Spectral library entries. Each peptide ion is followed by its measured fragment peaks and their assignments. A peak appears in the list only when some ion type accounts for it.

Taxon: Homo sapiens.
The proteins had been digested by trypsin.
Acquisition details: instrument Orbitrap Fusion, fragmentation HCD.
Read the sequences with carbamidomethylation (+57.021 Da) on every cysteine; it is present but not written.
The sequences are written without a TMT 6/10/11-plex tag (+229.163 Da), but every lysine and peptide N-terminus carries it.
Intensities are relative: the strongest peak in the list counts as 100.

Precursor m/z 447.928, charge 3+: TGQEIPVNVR
102.055	7	immonium E
169.134	7	internal PV-CO
175.119	6	y1
186.124	3	internal VN-CO
197.129	5	internal PV
214.119	3	internal VN
230.170	4	cleaved tag
257.159	1	y2-NH3
274.188	2	y2
292.680	11	y5^2
311.172	8	internal PVN
331.218	4	b1
371.204	4	y3-NH3
388.236	16	b2
410.240	3	internal PVNV
469.261	3	y8-NH3^2
487.299	12	y4
516.298	36	b3
567.326	6	y5-NH3
584.352	100	y5
617.346	27	a4
628.315	2	b4-NH3
645.341	79	b4
697.437	2	y6
730.432	3	a5
758.426	3	b5
Reliability: 99%

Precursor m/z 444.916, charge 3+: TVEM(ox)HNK
102.055	3	immonium E
110.071	71	immonium H
230.170	43	cleaved tag
252.109	3	internal HN
305.678	3	y3-NH3^2
314.192	26	y3^2
331.218	9	b1
355.711	12	y4-CH4SO^2
376.276	40	y1
387.710	4	y4^2
402.291	8	a2
422.214	3	b5^2
423.584	76	parent-CH4SO^3
430.286	25	b2
473.292	12	y2-NH3
479.236	3	b6^2
490.319	100	y2
531.334	14	a3
559.329	80	b3
627.378	16	y3
642.367	48	b4-CH4SO
706.365	17	b4
710.415	3	y4-CH4SO
Reliability: 99%

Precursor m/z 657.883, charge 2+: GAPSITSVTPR
158.092	13	y1-NH3
175.119	30	y1
230.170	100	cleaved tag
255.145	43	y2-NH3
272.172	29	y2
287.192	28	b1
330.233	40	a2
356.192	15	y3-NH3
358.229	67	b2
542.314	16	b4
627.403	12	a5
648.879	48	parent-H2O^2
655.399	19	b5
660.368	12	y6
756.442	17	b6
825.473	23	b7-H2O
843.476	32	b7
860.484	11	y8
940.517	10	y9-NH3
942.541	22	b8
957.536	96	y9
1028.574	15	y10
1043.591	33	b9
Reliability: 99%

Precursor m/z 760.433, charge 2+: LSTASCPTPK
230.170	68	cleaved tag
315.259	15	a1
343.254	34	b1
376.275	15	y1
402.292	3	a2
430.286	17	b2
473.328	100	y2
503.339	4	a3
531.333	19	b3
574.376	12	y3
584.362	4	b4-H2O
602.370	24	b4
671.430	56	y4
689.404	22	b5
751.426	26	parent-H2O^2
751.926	27	parent-H2O^2 M+1
821.440	22	a6
831.466	15	y5
849.434	42	b6
918.491	24	y6
989.529	15	y7
1019.540	10	a8
1029.527	4	b8-H2O
1047.536	37	b8
1090.580	13	y8
1177.607	33	y9
Reliability: 99%